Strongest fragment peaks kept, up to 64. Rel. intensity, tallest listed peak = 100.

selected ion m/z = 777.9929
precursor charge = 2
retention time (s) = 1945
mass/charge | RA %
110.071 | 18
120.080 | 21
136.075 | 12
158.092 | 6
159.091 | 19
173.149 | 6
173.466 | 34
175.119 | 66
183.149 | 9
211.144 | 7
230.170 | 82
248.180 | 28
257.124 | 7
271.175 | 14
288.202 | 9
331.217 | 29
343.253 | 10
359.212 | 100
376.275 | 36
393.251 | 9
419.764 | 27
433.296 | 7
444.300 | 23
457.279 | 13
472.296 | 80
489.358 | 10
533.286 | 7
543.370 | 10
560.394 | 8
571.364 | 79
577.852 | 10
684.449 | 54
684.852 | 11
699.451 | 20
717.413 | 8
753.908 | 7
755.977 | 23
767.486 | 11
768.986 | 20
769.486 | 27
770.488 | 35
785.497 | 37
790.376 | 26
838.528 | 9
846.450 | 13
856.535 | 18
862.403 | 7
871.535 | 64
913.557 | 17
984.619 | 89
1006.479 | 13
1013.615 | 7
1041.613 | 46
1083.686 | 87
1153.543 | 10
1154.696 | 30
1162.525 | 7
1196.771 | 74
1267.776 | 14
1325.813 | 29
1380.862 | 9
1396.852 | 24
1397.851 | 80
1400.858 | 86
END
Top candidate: (+229.16)-EIVLTAGQLILR [0.99]
Chemical formula: C68[13C]4H128N17[15N]O19; Mass error: +0.3 ppm; Share of listed intensity explained: 65%; Cleavages seen: 11 of 11; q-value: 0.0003; Source protein: Small ribosomal subunit protein bS6m (CTHT_0072210, G0SFU9); Protein positions: 19-30; Residues the ladder does not order: none
Annotation:
m/z 158.09: y1-NH3+
m/z 175.12: y1+
m/z 230.17: whole tag
m/z 257.12: internal AGQ
m/z 271.18: y2-NH3+
m/z 288.20: y2+
m/z 331.22: a1+
m/z 359.21: b1+
m/z 444.30: a2+
m/z 472.30: b2+
m/z 543.37: a3+
m/z 571.36: b3+
m/z 684.45: b4+
m/z 699.45: y6+
m/z 767.49: b5-H2O+
m/z 768.99: p-H2O++
m/z 769.49: p-NH3++
m/z 770.49: y7+
m/z 785.50: b5+
m/z 838.53: b6-H2O+
m/z 856.54: b6+
m/z 871.54: y8+
m/z 913.56: b7+
m/z 984.62: y9+
m/z 1013.62: a8+
m/z 1041.61: b8+
m/z 1083.69: y10+
m/z 1154.70: b9+
m/z 1196.77: y11+
m/z 1267.78: b10+
m/z 1380.86: b11+

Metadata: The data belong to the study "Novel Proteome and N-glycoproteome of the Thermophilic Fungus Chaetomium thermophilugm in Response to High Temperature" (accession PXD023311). Organism: Thermochaetoides thermophila. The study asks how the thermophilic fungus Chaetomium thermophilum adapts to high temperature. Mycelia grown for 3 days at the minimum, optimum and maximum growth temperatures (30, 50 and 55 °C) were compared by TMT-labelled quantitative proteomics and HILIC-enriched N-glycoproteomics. Conditions of this sample: strain: CGMCC 3.17990; material: mycelium; medium: CCM medium; time: 3 days growth; temperature: 30, 50 and 55 °C mixed in one TMT set; fraction: 11. The digest was prepared with trypsin. The instrument was Q Exactive Plus, and the fragmentation method was HCD.